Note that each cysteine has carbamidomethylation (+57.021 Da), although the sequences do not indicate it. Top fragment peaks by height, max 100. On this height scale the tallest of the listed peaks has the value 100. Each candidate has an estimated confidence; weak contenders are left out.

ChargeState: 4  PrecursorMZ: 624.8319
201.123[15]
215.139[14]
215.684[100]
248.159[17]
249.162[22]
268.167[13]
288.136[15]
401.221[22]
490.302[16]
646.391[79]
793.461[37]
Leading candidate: ATIEDAEQLLKDVNYFGVMLVK
Confidence: toss-up, 60%
Could also be: another sequence or form (toss-up, 40%)
Fragment annotation: y6 646.39, y7 793.46, int GVML 401.22, y4 490.30, int GVM 288.14, int TI 215.14, b3-H2O 268.17

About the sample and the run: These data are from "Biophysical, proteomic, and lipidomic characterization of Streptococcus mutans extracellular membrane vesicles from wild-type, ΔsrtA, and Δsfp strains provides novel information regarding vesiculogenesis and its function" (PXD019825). This one is from Streptococcus mutans serotype C. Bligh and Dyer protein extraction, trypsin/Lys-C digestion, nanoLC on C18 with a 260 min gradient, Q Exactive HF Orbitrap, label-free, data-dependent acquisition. The sample: material: cytoplasmic membrane; medium: Terleckyj defined medium; genotype: srtA deletion. The enzyme used for digestion was trypsin. Measured on Q Exactive HF.